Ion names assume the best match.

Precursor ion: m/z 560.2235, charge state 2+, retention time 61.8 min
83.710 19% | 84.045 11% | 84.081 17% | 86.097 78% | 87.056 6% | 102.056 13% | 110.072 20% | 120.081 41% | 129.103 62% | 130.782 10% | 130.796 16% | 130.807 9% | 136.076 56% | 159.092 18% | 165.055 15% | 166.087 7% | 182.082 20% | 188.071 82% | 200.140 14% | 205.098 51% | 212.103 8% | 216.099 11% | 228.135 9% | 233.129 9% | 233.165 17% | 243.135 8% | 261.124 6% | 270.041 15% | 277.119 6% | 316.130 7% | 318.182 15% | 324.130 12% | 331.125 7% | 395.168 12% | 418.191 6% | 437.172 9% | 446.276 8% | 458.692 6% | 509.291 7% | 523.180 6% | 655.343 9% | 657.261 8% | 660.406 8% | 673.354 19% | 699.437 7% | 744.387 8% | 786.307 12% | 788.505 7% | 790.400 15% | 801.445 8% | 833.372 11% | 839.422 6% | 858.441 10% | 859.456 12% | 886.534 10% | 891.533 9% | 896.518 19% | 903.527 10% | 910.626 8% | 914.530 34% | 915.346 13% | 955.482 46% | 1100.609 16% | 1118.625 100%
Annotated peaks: [(205.098, "y1"), (324.130, "b3"), (395.168, "b4"), (657.261, "b6"), (786.307, "b7"), (915.346, "b8"), (316.130, "y2-H2O"), (84.045, "immonium E-H2O"), (102.056, "immonium E"), (110.072, "immonium H"), (120.081, "immonium F"), (159.092, "immonium W")]
Top candidate: DAHAFDEEW - confident
Modified residues: none | Source protein: Myeloid leukemia factor 1 (MLF1, P58340) | Taxon: Homo sapiens | Neutral mass: 1118.432 Da | Order not shown by the fragments: D1-H3, F5-D6
Further peaks fit a co-eluting peptide: TNDKTIKLW (2+, m/z 559.81): b2 216.099, y2 318.182, b3 331.125, y3 446.276, y5 660.406, b6 673.354, y6 788.505, b7 801.445, y7 903.527, b8 914.530

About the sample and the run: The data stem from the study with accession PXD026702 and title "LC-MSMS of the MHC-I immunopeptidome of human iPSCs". Species: Homo sapiens. The samples were not digested with a protease. Tandem mass spectra were obtained on Q Exactive HF.